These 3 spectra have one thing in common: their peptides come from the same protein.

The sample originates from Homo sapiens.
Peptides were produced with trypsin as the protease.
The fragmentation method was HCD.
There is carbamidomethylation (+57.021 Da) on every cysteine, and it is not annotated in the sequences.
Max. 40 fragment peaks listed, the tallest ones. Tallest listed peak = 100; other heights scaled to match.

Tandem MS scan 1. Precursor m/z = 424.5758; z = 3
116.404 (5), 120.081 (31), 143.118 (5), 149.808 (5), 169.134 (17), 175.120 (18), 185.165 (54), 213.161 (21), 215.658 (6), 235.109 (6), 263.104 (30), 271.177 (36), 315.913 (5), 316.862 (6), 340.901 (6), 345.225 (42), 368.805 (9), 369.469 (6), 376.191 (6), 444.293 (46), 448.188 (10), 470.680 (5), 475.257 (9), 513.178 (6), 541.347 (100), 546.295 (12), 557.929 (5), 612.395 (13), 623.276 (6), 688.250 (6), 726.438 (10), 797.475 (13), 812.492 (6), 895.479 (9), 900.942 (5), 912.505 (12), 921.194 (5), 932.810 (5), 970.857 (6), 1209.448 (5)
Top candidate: VIFDANAPVAVR - near certain
Peak labels:
116.404 5 ?
120.081 31 F immonium
143.118 5 ?
149.808 5 ?
169.134 17 ?
175.120 18 y1
185.165 54 a2
213.161 21 b2
215.658 6 ?
235.109 6 int. FD-CO
263.104 30 int. FD
271.177 36 y5^2+
315.913 5 ?
316.862 6 ?
340.901 6 ?
345.225 42 y3
368.805 9 ?
369.469 6 ?
376.191 6 int. IFD
444.293 46 y4
448.188 10 int. FDAN
470.680 5 ?
475.257 9 b4
513.178 6 ?
541.347 100 y5
546.295 12 b5
557.929 5 ?
612.395 13 ?
623.276 6 ?
688.250 6 ?
726.438 10 ?
797.475 13 y8
812.492 6 ?
895.479 9 ?
900.942 5 ?
912.505 12 ?
921.194 5 ?
932.810 5 ?
970.857 6 ?
1209.448 5 ?

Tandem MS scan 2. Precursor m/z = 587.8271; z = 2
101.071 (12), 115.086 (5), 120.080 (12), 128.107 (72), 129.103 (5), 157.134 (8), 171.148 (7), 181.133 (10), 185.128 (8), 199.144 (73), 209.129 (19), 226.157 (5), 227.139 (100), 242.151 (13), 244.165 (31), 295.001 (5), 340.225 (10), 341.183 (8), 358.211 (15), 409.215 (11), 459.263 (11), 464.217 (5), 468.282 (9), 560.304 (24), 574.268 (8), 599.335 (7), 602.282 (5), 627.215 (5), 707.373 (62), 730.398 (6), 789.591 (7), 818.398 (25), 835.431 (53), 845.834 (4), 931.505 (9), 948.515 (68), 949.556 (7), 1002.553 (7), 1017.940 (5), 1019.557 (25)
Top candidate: [+42.0106]-LALQFTTNPK - near certain
Peak labels:
101.071 12 Q immonium
115.086 5 ?
120.080 12 F immonium
128.107 72 a1
129.103 5 y1-H2O
157.134 8 int. AL-CO
171.148 7 ?
181.133 10 ?
185.128 8 int. AL
199.144 73 a2
209.129 19 b2-H2O
226.157 5 y2-H2O
227.139 100 b2
242.151 13 int. LQ
244.165 31 y2
295.001 5 ?
340.225 10 b3
341.183 8 y3-NH3
358.211 15 y3
409.215 11 y7-H2O^2+
459.263 11 ?
464.217 5 int. FTTN
468.282 9 b4
560.304 24 y5
574.268 8 ?
599.335 7 ?
602.282 5 ?
627.215 5 ?
707.373 62 y6
730.398 6 ?
789.591 7 ?
818.398 25 y7-NH3
835.431 53 y7
845.834 4 ?
931.505 9 ?
948.515 68 y8
949.556 7 ?
1002.553 7 ?
1017.940 5 ?
1019.557 25 y9

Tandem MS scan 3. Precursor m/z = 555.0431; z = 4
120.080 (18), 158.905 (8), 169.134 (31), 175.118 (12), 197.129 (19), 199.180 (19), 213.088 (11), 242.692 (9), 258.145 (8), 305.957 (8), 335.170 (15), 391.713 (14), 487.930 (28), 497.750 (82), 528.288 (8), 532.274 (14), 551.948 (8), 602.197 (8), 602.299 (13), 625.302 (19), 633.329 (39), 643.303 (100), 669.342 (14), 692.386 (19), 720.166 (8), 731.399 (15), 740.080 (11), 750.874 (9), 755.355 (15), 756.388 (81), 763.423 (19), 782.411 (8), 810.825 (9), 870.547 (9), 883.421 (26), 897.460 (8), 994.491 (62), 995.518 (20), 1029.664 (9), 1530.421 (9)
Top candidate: [+42.0106]-SRLEDIPVASLPDLHDIER - near certain
Peak labels:
120.080 18 ?
158.905 8 ?
169.134 31 int. PV-CO
175.118 12 y1
197.129 19 int. PV
199.180 19 ?
213.088 11 int. PD
242.692 9 ?
258.145 8 int. VAS
305.957 8 ?
335.170 15 y5^2+
391.713 14 y6^2+
487.930 28 y13^3+
497.750 82 y8^2+
528.288 8 b4
532.274 14 y4
551.948 8 ?
602.197 8 ?
602.299 13 ?
625.302 19 b5-H2O
633.329 39 y11^2+
643.303 100 b5
669.342 14 y5
692.386 19 ?
720.166 8 ?
731.399 15 y13^2+
740.080 11 ?
750.874 9 ?
755.355 15 ?
756.388 81 b6
763.423 19 ?
782.411 8 y6
810.825 9 ?
870.547 9 ?
883.421 26 ?
897.460 8 y7
994.491 62 y8
995.518 20 ?
1029.664 9 ?
1530.421 9 ?

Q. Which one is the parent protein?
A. Thyroglobulin (TG, P01266).